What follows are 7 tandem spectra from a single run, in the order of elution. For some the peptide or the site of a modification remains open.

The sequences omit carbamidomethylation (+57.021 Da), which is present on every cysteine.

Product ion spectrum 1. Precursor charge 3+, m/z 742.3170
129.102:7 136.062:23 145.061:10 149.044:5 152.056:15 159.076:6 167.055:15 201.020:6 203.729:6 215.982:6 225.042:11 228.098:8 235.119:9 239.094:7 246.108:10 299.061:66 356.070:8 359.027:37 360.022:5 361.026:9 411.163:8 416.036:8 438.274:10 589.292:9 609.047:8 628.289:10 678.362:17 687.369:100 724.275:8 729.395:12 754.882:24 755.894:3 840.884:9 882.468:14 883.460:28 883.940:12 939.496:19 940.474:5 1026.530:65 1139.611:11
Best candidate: SGTGSGGS(+79.97)T(+79.97)PHISGPGPGRPSSK
Confidence: outside chance, 35%
Alternatives: SGTGS(+79.97)GGST(+79.97)PHISGPGPGRPSSK - outside chance, 25%; SGTGS(+79.97)GGS(+79.97)TPHISGPGPGRPSSK - outside chance, 15%; something unlisted - outside chance, 25%
These differ only in where the modification sits.
Fragment matches for the first candidate: 129.102 = y1-H2O, 145.061 = b2, 159.076 = GT internal, 228.098 = b3-H2O, 235.119 = PH internal, 246.108 = b3, 678.362 = y14-H2O++, 687.369 = y14++, 840.884 = y17-H3PO4++, 882.468 = y9, 939.496 = y10, 1026.530 = y11, 1139.611 = y12

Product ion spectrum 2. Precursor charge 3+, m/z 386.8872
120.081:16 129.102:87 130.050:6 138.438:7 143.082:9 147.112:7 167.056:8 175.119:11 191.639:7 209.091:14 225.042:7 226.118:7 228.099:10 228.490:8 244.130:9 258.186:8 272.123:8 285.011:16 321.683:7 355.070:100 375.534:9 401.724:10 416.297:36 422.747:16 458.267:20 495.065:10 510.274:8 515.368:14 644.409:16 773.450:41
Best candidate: KDITAALAAER
Confidence: favoured, 70%
Alternatives: something unlisted - outside chance, 30%
Fragment matches: 175.119 = y1, 226.118 = b2-H2O, 244.130 = b2, 401.724 = y8++, 458.267 = b4

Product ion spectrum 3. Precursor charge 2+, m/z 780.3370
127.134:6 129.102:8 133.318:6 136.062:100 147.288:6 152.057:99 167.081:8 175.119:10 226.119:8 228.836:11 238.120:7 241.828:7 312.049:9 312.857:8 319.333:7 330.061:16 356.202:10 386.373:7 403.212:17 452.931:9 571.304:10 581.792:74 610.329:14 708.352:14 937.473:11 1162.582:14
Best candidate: unknown

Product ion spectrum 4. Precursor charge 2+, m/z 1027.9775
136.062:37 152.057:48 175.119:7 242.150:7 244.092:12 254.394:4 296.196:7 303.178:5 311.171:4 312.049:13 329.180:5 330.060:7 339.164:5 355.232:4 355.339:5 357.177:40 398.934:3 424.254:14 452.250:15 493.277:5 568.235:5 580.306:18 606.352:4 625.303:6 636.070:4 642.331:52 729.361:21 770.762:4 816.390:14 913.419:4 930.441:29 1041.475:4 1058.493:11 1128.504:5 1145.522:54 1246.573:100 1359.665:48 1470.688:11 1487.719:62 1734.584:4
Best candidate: SSS(+79.97)LIQLTSQNSSPNQQR
Confidence: favoured, 70%
Alternatives: S(+79.97)SSLIQLTSQNSSPNQQR - outside chance, 20%; SS(+79.97)SLIQLTSQNSSPNQQR - outside chance, 10%
These differ only in where the modification sits.
Fragment matches for the first candidate: 175.119 = y1, 242.150 = IQ internal, 244.092 = b3-H3PO4, 303.178 = y2, 355.232 = LIQ internal, 357.177 = b4-H3PO4, 568.235 = b5, 625.303 = y5-NH3, 642.331 = y5, 729.361 = y6, 816.390 = y7, 913.419 = y8-NH3, 930.441 = y8, 1041.475 = y9-NH3, 1058.493 = y9, 1128.504 = y10-NH3, 1145.522 = y10, 1246.573 = y11, 1359.665 = y12, 1470.688 = y13-NH3, 1487.719 = y13

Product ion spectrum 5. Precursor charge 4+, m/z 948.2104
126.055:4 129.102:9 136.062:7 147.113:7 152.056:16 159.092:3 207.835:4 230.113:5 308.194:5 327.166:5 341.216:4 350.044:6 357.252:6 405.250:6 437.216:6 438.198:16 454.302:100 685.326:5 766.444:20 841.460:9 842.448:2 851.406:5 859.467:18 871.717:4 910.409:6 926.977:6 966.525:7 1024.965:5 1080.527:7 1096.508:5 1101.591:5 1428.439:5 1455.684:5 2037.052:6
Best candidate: QPTQPPPLPAAEAEKPESSVSSATGDGNLS(+79.97)PSQPPLK
Confidence: uncertain, 40%
Alternatives: something unlisted - uncertain, 60%
Fragment matches: 129.102 = y1-H2O, 147.113 = y1, 230.113 = TQ internal, 308.194 = PPL internal, 327.166 = b3, 357.252 = y3, 405.250 = PPPL internal, 437.216 = b4-H2O, 438.198 = b4-NH3, 454.302 = y4, 766.444 = y7, 841.460 = b8-H2O, 842.448 = b8-NH3, 859.467 = b8

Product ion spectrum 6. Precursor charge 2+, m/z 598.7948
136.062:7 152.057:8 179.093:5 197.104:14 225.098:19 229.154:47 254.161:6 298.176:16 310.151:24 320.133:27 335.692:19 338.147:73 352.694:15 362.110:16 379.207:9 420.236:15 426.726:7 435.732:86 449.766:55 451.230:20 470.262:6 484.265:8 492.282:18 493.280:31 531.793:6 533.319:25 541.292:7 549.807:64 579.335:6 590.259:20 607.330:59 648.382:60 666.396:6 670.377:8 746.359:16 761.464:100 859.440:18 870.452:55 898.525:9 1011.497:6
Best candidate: no peptide assigned

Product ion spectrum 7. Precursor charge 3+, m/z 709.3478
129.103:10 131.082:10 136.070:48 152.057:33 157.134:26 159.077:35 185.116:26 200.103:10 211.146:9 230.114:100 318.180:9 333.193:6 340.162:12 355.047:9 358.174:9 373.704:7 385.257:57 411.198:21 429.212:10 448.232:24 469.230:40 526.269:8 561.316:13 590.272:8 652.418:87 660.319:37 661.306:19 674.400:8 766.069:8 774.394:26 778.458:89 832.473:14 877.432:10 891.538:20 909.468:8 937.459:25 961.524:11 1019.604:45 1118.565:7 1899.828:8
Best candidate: none found

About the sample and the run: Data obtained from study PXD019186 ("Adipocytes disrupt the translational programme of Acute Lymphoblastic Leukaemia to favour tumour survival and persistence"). The sample derives from Homo sapiens. Sample details: strain: Nalm-6; material: leukaemia cells isolated from co-culture; health: acute lymphoblastic leukaemia; medium: RPMI 1640 with 10% FBS; extract: phosphopeptides (TiO2 enrichment). Digested with trypsin. The peptides were measured on Q Exactive.